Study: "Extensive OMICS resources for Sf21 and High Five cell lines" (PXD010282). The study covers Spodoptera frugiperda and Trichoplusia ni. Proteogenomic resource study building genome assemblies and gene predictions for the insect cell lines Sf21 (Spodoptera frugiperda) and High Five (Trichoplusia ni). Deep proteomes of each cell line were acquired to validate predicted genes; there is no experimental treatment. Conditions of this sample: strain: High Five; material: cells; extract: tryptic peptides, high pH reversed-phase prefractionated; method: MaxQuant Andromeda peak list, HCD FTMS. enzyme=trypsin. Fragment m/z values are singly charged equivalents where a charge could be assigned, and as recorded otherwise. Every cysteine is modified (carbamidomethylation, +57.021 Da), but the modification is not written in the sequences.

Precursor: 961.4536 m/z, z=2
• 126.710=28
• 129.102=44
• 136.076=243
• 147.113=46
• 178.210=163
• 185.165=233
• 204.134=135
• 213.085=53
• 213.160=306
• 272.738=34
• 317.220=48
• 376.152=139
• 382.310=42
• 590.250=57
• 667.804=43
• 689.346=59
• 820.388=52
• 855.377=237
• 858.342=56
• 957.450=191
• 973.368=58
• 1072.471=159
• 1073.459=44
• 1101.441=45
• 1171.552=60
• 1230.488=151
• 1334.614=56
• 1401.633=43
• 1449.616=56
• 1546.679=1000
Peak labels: 129.102 = y1-H2O, 136.076 = immonium Y, 147.113 = y1, 185.165 = a2, 204.134 = y2, 213.085 = int(PD), 213.160 = b2, 317.220 = y3, 376.152 = int(YPD), 590.250 = int(PDYVD), 667.804 = y11++, 689.346 = y6, 820.388 = y7, 855.377 = y14++, 957.450 = y8, 1072.471 = y9, 1171.552 = y10, 1334.614 = y11, 1449.616 = y12, 1546.679 = y13
Peptide call: IVYPDYVDHMDQELGK
Est. probability: 0.99
Other candidates: n/a
Chemical formula: C86H128N20O28S | Theoretical neutral mass: 1920.8928 Da | Precursor mass error: -0.1 ppm | Matched intensity: 83% | Bond coverage: 12 of 15 | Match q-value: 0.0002 | Measured neutral mass: 1920.893 Da